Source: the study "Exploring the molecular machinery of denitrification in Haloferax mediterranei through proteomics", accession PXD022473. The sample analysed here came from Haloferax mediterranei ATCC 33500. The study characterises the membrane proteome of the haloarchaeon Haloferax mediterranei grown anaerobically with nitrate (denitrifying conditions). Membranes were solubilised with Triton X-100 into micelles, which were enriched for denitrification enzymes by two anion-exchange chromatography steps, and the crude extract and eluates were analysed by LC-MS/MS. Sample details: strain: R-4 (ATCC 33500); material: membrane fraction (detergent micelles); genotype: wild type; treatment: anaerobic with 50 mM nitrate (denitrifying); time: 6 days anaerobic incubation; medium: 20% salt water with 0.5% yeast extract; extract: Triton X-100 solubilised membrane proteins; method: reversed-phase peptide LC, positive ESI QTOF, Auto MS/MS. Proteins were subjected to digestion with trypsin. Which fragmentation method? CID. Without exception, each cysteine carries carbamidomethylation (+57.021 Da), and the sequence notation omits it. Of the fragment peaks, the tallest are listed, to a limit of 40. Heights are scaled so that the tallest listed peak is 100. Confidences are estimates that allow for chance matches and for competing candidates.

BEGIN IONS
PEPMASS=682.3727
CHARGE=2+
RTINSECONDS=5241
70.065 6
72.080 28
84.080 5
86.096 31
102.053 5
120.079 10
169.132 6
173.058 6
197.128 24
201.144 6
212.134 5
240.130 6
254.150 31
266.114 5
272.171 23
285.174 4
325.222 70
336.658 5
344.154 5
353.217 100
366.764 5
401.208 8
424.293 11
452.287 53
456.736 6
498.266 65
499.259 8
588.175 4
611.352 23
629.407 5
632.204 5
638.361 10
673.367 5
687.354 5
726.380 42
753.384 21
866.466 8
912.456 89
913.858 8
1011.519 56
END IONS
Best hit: [Delta:H(2)C(2)]-LGGVVWDLPEPR
Estimated confidence: fairly high
Also possible: none found
Calculated monoisotopic mass: 1362.7296 Da | Bond coverage: 9 of 11 | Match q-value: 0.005 | Precursor neutral mass: 1362.731 Da | Residues the ladder does not order: L1-G2, P11-R12
Annotation: 272.171 -> y2, 401.208 -> y3, 498.266 -> y4, 611.352 -> y5, 726.380 -> y6, 912.456 -> y7, 456.736 -> y7++, 1011.519 -> y8, 197.128 -> b2, 254.150 -> b3, 353.217 -> b4, 452.287 -> b5, 638.361 -> b6, 753.384 -> b7, 866.466 -> b8, 169.132 -> a2, 325.222 -> a4, 424.293 -> a5, 673.367 -> precursor-H2O++, 70.065 -> immonium P, 72.080 -> immonium V, 86.096 -> immonium L/I, 102.053 -> immonium E